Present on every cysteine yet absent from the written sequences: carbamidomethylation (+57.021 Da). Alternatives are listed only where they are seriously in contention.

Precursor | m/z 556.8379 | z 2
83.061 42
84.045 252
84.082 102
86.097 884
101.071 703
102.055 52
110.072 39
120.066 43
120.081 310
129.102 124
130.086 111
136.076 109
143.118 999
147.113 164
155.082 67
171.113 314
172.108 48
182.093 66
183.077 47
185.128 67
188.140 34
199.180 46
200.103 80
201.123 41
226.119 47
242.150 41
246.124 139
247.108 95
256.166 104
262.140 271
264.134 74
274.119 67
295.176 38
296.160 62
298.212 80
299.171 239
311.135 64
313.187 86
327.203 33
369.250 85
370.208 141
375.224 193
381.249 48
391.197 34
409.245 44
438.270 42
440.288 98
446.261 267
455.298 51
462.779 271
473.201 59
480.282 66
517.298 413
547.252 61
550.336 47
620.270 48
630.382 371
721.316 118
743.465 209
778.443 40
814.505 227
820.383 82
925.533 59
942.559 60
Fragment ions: 147.113 y1, 262.140 y2, 375.224 y3, 446.261 y4, 517.298 y5, 630.382 y6, 743.465 y7, 814.505 y8, 942.559 y9, 171.113 b2, 299.171 b3, 370.208 b4, 129.102 y1-18, 130.086 y1-17, 925.533 y9-17, 462.779 y9-18(2+), 143.118 a2, 172.108 int QA-28, 185.128 int AL, 200.103 int QA, 242.150 int IQ, 256.166 int LAA, 298.212 int ALL, 313.187 int IQA, 369.250 int ALLA, 84.045 imm(Q-17), 84.082 imm(K-17), 86.097 imm(L/I), 101.071 imm(Q)
Assignment: GIQALLAALDK [0.99]
Modified residues: none
Chemical formula: C50H89N13O15
Monoisotopic mass: 1111.6601 Da
Mass error: +1.0 ppm
Bonds covered: 9 of 10
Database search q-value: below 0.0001
Taxon: Dicentrarchus labrax
Precursor neutral mass: 1111.661 Da

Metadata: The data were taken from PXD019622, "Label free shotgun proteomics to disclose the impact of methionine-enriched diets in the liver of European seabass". Derived from Dicentrarchus labrax. Sample details: material: liver; time: 85 days of feeding. Digest: trypsin. Instrument for these spectra: Q Exactive.